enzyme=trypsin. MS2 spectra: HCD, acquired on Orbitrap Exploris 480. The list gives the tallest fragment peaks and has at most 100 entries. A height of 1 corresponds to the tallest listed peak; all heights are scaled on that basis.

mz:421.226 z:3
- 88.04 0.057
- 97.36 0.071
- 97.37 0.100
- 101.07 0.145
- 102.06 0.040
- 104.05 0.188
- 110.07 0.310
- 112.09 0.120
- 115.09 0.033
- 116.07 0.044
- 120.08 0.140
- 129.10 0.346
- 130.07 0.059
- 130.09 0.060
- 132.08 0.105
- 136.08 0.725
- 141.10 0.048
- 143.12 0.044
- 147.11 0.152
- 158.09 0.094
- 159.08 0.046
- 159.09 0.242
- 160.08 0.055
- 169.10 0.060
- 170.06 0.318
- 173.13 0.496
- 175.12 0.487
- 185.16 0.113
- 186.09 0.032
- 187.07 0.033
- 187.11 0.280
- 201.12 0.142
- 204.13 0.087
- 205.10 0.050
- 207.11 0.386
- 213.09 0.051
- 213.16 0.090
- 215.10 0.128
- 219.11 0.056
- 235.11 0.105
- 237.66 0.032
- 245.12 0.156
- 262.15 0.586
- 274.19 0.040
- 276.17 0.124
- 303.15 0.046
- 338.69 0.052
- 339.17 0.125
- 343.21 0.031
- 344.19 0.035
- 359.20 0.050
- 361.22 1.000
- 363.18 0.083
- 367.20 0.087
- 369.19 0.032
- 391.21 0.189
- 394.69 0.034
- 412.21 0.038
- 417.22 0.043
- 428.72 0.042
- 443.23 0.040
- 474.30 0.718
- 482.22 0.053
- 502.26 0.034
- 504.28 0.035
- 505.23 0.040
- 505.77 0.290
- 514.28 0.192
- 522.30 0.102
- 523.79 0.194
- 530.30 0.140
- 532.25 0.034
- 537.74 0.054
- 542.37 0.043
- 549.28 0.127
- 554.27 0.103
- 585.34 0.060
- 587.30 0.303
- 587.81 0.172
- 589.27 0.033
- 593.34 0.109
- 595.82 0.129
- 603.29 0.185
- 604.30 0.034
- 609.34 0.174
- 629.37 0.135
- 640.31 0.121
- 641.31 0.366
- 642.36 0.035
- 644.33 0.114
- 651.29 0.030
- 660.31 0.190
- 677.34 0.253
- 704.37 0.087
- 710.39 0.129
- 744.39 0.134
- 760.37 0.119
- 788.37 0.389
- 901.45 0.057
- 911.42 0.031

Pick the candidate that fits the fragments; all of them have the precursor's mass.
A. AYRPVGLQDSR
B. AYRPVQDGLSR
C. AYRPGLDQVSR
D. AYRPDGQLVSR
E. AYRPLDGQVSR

It's D: AYRPDGQLVSR. How many b and y ions match? 7 for A, 6 for B, 10 for C, 14 for D and 8 for E.

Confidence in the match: very high, 99%
Identified fragments:
m/z 361.22: y3
m/z 136.08: Imm-Y
m/z 474.30: y4
m/z 262.15: y2
m/z 175.12: y1
m/z 788.37: b7
m/z 207.11: a2
m/z 587.30: y10-NH3²⁺
m/z 505.77: y9-NH3²⁺
m/z 187.11: internal-VS
m/z 514.28: y9²⁺
m/z 660.31: b6
m/z 391.21: b3
m/z 603.29: b5
m/z 245.12: y2-NH3
m/z 101.07: Imm-Q
m/z 595.82: y10²⁺
m/z 112.09: Imm-R-NH3
m/z 760.37: a7
m/z 185.16: internal-LV-CO
m/z 235.11: b2
m/z 158.09: y1-NH3
m/z 213.16: internal-LV
m/z 169.10: internal-VS-H2O
m/z 585.34: y5-NH3
m/z 901.45: b8
m/z 88.04: Imm-D
m/z 213.09: internal-PD
m/z 417.22: internal-YRP
m/z 642.36: y6-NH3
m/z 344.19: y3-NH3
m/z 394.69: b7²⁺
m/z 532.25: internal-YRPD
m/z 186.09: internal-GQ
m/z 237.66: y4²⁺
m/z 369.19: internal-RPD
m/z 343.21: y3-H2O